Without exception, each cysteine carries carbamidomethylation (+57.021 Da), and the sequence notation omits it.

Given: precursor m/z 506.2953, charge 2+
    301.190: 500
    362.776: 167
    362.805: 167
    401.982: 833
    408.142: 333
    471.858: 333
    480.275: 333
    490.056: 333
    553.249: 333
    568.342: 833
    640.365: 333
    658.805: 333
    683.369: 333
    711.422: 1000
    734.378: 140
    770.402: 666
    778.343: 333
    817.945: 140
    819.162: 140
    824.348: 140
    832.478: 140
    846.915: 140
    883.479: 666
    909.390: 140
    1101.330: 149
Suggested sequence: KLSDPVAPGK 99%
Calculated monoisotopic mass: 1010.5760 Da
Error: +0.0 ppm
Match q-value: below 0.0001
Precursor neutral mass: 1010.576 Da
Residues whose order the peaks leave open: P5-V6, P8-K10
Assigned peaks:
    301.190: 500 = y3
    362.776: 167 = n/a
    362.805: 167 = n/a
    401.982: 833 = n/a
    408.142: 333 = n/a
    471.858: 333 = n/a
    480.275: 333 = n/a
    490.056: 333 = n/a
    553.249: 333 = n/a
    568.342: 833 = y6
    640.365: 333 = b6
    658.805: 333 = n/a
    683.369: 333 = y7
    711.422: 1000 = n/a
    734.378: 140 = n/a
    770.402: 666 = y8
    778.343: 333 = n/a
    817.945: 140 = n/a
    819.162: 140 = n/a
    824.348: 140 = n/a
    832.478: 140 = n/a
    846.915: 140 = n/a
    883.479: 666 = y9
    909.390: 140 = n/a
    1101.330: 149 = n/a

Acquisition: The sample: organism: Schwanniomyces etchellsii; strain: CECT 11406; material: yeast cells. Proteins were proteolysed with trypsin. The spectra were recorded on TripleTOF 6600+.